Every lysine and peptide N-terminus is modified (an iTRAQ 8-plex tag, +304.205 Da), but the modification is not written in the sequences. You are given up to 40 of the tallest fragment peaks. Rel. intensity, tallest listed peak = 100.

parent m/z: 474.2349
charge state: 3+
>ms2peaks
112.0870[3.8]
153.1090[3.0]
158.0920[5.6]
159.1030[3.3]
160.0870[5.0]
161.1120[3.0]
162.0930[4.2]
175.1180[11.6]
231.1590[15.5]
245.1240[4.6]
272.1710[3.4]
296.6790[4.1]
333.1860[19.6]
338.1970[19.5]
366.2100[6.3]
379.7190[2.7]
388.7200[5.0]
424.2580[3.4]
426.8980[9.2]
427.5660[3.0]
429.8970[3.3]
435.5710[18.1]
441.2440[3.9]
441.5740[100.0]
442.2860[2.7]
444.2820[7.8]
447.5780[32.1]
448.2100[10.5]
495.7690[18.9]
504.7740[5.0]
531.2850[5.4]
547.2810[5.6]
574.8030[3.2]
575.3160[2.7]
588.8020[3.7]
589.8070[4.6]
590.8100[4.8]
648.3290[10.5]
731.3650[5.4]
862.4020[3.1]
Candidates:
* RMT(+79.97)TVDASR - 98%
Mods: phosphorylation on T3; Calculated mass: 1419.6848 Da; Precursor mass error: -1.4 ppm; Matched intensity: 65%; Bonds covered: 7 of 8; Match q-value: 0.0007; Protein's organism: Phaeodactylum tricornutum; Measured neutral mass: 1419.683 Da
What each peak is: parent-H3PO4+++ (441.5740), y3 (333.1860), b3-H3PO4++ (338.1970), b6-H3PO4++ (495.7690), b1++ (231.1590), y1 (175.1180), y4 (448.2100), y6 (648.3290), y1-NH3 (158.0920), y5 (547.2810), y7-H3PO4 (731.3650), b7-H3PO4++ (531.2850), b4-H3PO4++ (388.7200), y2-NH3 (245.1240), b2++ (296.6790), immonium R-NH3 (112.0870), b8-H3PO4++ (574.8030), y8-H3PO4 (862.4020)

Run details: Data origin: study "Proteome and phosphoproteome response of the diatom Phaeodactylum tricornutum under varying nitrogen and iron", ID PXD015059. Material from Phaeodactylum tricornutum was analysed. The digest was prepared with trypsin. What were the spectra measured on? LTQ Orbitrap Velos.